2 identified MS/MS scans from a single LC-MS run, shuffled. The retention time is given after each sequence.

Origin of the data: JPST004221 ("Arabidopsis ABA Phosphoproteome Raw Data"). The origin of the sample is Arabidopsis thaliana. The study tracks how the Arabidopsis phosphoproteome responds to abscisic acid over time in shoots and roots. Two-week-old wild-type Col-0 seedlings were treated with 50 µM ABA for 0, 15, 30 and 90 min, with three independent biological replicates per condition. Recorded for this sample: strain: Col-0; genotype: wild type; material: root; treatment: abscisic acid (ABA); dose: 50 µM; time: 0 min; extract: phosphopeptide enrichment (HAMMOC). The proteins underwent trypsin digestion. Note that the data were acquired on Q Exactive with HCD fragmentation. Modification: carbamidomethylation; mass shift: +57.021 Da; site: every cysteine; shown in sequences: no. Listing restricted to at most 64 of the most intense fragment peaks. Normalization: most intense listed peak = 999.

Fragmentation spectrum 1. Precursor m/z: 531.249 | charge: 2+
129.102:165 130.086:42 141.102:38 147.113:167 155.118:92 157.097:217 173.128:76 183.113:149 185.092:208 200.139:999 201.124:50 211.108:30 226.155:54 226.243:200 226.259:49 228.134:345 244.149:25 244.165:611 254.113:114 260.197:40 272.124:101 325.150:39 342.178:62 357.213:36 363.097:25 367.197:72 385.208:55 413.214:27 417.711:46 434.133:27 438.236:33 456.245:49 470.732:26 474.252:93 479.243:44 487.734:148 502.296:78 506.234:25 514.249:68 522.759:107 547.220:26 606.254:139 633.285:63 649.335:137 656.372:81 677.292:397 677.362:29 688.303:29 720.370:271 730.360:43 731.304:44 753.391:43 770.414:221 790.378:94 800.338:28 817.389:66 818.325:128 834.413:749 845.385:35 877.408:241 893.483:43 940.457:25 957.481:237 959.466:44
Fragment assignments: 129.102 y1-H2O | 130.086 y1-NH3 | 147.113 y1 | 157.097 a2 | 185.092 b2 | 226.155 y2-H2O | 244.165 y2 | 254.113 b3-H2O | 272.124 b3 | 357.213 a4 | 363.097 SCD internal | 367.197 b4-H2O | 385.208 b4 | 434.133 ASCD internal | 438.236 b5-H2O | 456.245 b5 | 487.734 y9++ | 606.254 y5 | 677.292 y6 | 790.378 y7 | 877.408 y8
Call: SPSLASCDPK, probability 99%
Further peaks fit a co-eluting peptide: NLNAM(ox)NQLK, charge 2, m/z 531.27; its peaks: 228.134 b2 | 260.197 y2 | 342.178 b3 | 413.214 b4 | 502.296 y4 | 649.335 y5 | 720.370 y6 | 834.413 y7
Eluted at 25.8 min

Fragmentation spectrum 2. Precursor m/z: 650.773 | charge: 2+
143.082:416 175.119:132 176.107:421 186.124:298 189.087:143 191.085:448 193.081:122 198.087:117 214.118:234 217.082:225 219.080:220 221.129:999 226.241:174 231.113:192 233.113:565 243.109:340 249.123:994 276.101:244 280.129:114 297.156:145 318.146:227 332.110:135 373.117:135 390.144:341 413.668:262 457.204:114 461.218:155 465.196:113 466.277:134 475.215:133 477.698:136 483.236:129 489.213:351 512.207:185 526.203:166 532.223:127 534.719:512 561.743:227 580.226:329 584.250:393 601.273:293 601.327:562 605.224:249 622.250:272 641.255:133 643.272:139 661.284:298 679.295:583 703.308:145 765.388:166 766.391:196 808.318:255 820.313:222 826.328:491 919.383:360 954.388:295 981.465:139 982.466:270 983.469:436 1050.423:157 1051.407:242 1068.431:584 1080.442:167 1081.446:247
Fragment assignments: 186.124 NV-CO internal | 189.087 TS internal | 214.118 NV internal | 217.082 SE internal | 221.129 a2 | 231.113 b2-H2O | 233.113 y2 | 243.109 QN internal | 249.123 b2 | 276.101 M(ox)Q internal | 318.146 b3-H2O | 332.110 SED internal | 390.144 M(ox)QN internal | 457.204 y4-H2O | 465.196 b4 | 475.215 y4 | 489.213 VM(ox)QN internal | 580.226 b5 | 605.224 y5-NH3 | 622.250 y5 | 661.284 b6-H2O | 679.295 b6 | 703.308 y6-H2O | 808.318 b7-H2O | 826.328 b7 | 954.388 b8 | 1050.423 b9-H2O | 1051.407 b9-NH3 | 1068.431 b9
Call: FTSEDVM(ox)QNVD, probability 99%
Eluted at 44.4 min